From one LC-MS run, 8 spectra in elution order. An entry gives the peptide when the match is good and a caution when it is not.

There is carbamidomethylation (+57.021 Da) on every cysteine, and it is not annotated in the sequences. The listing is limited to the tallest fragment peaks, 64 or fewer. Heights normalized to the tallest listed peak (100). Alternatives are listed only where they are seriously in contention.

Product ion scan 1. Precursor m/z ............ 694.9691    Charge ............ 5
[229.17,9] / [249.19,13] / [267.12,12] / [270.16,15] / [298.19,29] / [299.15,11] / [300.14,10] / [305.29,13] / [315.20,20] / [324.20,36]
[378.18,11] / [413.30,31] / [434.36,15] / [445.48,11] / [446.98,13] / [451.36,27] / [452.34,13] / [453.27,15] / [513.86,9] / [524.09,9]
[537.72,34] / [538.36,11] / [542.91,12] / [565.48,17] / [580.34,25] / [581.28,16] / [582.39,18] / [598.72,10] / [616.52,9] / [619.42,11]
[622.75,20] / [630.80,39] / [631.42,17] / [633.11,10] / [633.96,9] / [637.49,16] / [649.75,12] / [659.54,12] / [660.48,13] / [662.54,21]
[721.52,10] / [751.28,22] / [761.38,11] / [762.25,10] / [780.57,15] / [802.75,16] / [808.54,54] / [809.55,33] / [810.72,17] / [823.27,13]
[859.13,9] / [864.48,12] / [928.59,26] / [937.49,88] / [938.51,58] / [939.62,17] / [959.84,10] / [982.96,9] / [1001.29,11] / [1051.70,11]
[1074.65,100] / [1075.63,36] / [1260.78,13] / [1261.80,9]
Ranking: no confident match

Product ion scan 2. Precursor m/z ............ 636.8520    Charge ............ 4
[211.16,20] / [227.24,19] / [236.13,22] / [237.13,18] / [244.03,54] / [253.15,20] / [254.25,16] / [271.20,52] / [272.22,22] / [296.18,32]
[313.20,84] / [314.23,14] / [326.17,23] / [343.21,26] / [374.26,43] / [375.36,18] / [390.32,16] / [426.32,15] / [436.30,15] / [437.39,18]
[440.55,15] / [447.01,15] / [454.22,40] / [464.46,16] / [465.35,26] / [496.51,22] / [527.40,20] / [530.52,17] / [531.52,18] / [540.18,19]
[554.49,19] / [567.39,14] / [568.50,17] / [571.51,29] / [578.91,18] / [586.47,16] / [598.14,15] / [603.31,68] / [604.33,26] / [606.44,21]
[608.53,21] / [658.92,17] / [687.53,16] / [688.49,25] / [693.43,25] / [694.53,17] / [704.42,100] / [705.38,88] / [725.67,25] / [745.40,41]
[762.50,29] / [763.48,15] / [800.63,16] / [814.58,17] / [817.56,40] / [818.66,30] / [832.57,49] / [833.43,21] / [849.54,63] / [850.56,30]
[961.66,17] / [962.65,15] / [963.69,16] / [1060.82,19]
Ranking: unidentified

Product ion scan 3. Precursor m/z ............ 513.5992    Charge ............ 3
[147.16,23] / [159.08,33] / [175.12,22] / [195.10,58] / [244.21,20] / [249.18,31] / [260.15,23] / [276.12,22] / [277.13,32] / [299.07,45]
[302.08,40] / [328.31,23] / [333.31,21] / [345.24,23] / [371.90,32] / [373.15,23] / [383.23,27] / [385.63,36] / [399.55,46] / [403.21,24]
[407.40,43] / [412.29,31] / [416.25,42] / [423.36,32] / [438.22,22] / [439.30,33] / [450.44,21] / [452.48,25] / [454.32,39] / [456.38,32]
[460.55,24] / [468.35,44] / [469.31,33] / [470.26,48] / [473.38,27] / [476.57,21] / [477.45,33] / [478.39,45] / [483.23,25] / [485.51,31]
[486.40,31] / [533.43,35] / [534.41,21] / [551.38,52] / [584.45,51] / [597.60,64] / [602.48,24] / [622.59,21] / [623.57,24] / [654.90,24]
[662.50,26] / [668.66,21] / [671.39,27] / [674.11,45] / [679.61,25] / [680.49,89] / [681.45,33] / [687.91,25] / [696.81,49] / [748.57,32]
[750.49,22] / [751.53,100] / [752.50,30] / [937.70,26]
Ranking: {"ETDKKWAEQYLK": 0.99}
PTMs: none; Formula: C70H107N17O22
Ion assignments: 147.16: y1, 159.08: Imm-W, 260.15: y2, 328.31: b3-H2O, 373.15: b9+++, 423.36: y3, 460.55: y7-H2O++, 533.43: y8++ or y4-H2O, 551.38: y4, 597.60: y9++, 602.48: b5, 654.90: y10++, 662.50: y5-H2O, 680.49: y5, 681.45: y5 13C, 687.91: b11-H2O++, 751.53: y6, 752.50: y6 13C, 937.70: y7

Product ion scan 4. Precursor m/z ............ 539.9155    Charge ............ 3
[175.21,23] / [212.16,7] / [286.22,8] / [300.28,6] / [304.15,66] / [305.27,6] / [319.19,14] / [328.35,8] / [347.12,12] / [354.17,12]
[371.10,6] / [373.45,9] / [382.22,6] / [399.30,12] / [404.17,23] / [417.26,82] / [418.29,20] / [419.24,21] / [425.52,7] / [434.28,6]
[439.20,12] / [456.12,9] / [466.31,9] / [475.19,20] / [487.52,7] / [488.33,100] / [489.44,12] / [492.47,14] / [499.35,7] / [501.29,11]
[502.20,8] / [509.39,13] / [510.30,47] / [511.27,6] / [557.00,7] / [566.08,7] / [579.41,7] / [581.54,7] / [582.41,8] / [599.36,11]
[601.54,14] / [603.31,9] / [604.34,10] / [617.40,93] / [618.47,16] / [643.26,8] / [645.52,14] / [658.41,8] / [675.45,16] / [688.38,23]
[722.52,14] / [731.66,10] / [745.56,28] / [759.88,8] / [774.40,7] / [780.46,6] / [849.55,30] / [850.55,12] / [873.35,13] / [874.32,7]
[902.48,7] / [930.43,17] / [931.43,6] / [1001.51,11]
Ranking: {"MTAGGQAEGAGADPASAR": 0.65, "none of these": 0.35}
Ion assignments: 175.21: y1, 286.22: b3-H2O, 304.15: b3, 404.17: y4, 466.31: b11++, 501.29: y5 or y11++, 617.40: b7, 618.47: b7 13C, 643.26: b15++, 722.52: b17++, 1001.51: y11

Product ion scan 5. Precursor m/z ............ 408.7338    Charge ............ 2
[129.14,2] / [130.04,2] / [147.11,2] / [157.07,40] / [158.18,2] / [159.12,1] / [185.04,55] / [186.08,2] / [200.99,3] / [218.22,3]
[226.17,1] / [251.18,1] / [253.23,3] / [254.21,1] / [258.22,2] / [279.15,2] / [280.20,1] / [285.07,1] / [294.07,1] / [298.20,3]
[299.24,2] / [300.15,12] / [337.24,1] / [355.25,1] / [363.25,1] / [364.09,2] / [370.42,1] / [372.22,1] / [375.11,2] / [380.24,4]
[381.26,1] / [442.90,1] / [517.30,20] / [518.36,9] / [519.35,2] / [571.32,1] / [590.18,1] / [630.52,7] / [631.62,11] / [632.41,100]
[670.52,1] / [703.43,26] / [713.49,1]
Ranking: {"LADIWAK": 0.85, "none of these": 0.15}
PTMs: none; Formula: C39H61N9O10
Ion assignments: 157.07: a2, 185.04: b2, 200.99: y2-NH3, 218.22: y2, 300.15: b3, 517.30: y4, 632.41: y5, 703.43: y6

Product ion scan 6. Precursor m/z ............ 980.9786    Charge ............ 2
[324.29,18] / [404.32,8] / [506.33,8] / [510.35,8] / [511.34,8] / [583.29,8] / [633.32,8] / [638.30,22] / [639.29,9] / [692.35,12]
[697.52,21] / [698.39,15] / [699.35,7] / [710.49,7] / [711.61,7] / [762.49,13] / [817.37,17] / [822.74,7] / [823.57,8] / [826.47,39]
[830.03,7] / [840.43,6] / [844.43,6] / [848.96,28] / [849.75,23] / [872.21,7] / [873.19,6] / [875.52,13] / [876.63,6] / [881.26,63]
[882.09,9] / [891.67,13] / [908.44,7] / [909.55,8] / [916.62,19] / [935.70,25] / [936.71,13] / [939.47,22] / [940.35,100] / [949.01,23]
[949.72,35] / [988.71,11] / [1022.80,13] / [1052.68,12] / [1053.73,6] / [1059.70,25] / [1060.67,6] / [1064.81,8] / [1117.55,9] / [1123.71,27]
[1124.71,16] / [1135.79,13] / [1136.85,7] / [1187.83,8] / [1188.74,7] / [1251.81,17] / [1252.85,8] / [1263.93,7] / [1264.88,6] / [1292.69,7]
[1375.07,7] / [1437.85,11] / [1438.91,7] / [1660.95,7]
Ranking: {"EAPPEWKALLEM[Oxidation]QQM[Oxidation]K": 0.99}
PTMs: oxidation on M12 and oxidation on M15; Formula: C86H137N21O27S2
Ion assignments: 404.32: y3-H2O, 506.33: b5-H2O, 692.35: b6-H2O, 697.52: y5, 710.49: b6, 823.57: y13-H2O++, 826.47: y6, 872.21: y14-H2O++, 881.26: y14++, 891.67: b8-H2O, 909.55: b8, 916.62: y15++, 939.47: y7, 1022.80: b9, 1052.68: y8, 1053.73: y8 13C, 1123.71: y9, 1124.71: y9 13C, 1135.79: b10, 1136.85: b10 13C, 1251.81: y10, 1252.85: y10 13C, 1437.85: y11, 1438.91: y11 13C

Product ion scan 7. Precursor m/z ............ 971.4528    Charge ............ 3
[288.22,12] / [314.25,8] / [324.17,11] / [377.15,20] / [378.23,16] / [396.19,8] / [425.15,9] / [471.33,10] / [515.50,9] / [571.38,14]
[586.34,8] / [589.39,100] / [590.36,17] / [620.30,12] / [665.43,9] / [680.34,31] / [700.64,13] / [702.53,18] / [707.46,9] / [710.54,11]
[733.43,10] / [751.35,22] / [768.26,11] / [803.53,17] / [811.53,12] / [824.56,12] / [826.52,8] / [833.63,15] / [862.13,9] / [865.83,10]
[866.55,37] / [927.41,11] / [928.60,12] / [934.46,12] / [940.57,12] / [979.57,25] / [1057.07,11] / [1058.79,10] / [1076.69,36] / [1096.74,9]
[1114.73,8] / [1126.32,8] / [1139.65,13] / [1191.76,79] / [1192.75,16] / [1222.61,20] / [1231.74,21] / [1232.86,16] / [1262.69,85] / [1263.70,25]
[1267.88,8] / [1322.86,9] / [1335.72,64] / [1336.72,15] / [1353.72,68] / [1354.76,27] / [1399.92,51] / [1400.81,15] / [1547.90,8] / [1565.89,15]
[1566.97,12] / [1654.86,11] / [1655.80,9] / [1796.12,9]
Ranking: {"ILCDLSDLEYLDEEFHQSLQWMK": 0.30, "none of these": 0.70}
Ion assignments: 702.53: b6, 927.41: y14++, 928.60: b15++, 1222.61: b10, 1335.72: b11, 1336.72: b11 13C, 1399.92: y22++

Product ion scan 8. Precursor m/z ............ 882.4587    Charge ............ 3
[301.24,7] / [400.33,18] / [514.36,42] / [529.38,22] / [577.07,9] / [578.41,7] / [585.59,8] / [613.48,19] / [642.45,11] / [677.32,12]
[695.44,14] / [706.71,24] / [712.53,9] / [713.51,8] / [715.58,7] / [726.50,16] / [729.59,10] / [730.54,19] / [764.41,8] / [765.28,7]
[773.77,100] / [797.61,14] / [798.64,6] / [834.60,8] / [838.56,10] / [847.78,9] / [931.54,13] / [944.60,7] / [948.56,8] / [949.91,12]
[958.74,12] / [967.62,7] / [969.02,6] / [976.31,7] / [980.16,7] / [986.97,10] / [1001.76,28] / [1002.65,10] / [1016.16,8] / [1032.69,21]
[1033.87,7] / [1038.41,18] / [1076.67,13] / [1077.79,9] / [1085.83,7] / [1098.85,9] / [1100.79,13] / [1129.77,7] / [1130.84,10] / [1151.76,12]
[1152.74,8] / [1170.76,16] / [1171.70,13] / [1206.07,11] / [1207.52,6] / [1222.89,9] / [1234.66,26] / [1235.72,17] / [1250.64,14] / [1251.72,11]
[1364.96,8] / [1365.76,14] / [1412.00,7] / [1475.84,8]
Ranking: {"SINMGNIAFQGTPGSPSGSLSIPITAK": 0.90}
PTMs: none; Formula: C115H189N31O38S
Ion assignments: 301.24: y3-H2O, 529.38: y5, 642.45: y6, 706.71: y15++, 712.53: y7-NH3, 729.59: y7 or b15-H2O++, 730.54: b7, 931.54: b9-NH3, 948.56: b9, 958.74: y20++, 1076.67: b10, 1077.79: b10 13C, 1098.85: b23-H2O++, 1100.79: y23++, 1170.76: y12, 1171.70: y12 13C, 1234.66: b12, 1235.72: b12 13C, 1412.00: y15, 1475.84: b15

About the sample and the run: The sample was prepared from Ovis aries. The sample: strain: Ile-de-France; material: granulosa cells from preovulatory follicles; fraction: gel band 3. Digestion of the proteins employed trypsin. Measured on LTQ Orbitrap Velos. MS2 resolution: low (0.5 m/z tolerance).